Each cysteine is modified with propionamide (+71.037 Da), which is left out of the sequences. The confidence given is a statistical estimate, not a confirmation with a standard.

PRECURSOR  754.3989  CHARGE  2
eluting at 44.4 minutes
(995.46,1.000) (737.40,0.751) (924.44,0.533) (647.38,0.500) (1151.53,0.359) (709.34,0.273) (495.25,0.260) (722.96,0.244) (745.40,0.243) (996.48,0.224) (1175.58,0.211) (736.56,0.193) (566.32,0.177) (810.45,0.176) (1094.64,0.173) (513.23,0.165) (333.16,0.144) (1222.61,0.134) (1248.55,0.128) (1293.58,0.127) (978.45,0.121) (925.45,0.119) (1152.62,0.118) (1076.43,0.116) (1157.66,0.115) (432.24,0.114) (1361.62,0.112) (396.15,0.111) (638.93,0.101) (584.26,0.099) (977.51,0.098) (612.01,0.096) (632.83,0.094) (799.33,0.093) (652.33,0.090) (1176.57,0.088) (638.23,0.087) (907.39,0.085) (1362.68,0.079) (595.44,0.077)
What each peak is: 333.16 y2 | 432.24 y3 | 595.44 y4 | 652.33 y5 | 709.34 y6 | 810.45 y7 | 924.44 y8 | 995.46 y9 | 1094.64 y10 | 1151.53 y11 | 1222.61 y12 | 612.01 y12++ | 1293.58 y13 | 647.38 y13++ | 513.23 b6 | 584.26 b7 | 799.33 b9 | 1076.43 b12 | 1175.58 b13 | 1361.62 b14 | 907.39 y8-NH3 | 977.51 y9-H2O | 978.45 y9-NH3 | 396.15 b5-H2O | 495.25 b6-H2O | 566.32 b7-H2O | 1157.66 b13-H2O | 745.40 prec-H2O++ | 925.45 y8 iso1 | 996.48 y9 iso1 | 1152.62 y11 iso1 | 1176.57 b13 iso1 | 1362.68 b14 iso1
Suggested sequence: TIAAGVANTGGYVWK
Confidence in the match: 99%
Modified residues: none; Chemical formula: C69H106N18O20; Theoretical neutral mass: 1506.7831 Da; Precursor error: +0.1 ppm; Matched intensity: 80%; Bonds covered: 13 of 14; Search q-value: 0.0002; Precursor neutral mass: 1506.783 Da; Residues whose order the peaks leave open: T1-I2

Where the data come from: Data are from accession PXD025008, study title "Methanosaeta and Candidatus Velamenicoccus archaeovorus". Conditions of this sample: run type: fraction series; organism: Methanosaeta and Candidatus Velamenicoccus archaeovorus (enrichment culture); material: cells; medium: methanogenic medium with limonene as carbon source; extract: 10 000 S pellet (10kS cells); fraction: gel slice 02. Enzymatic digestion was performed using trypsin. Measured on LTQ Orbitrap Velos (CID). Expect fragment mass errors of up to 0.5 m/z.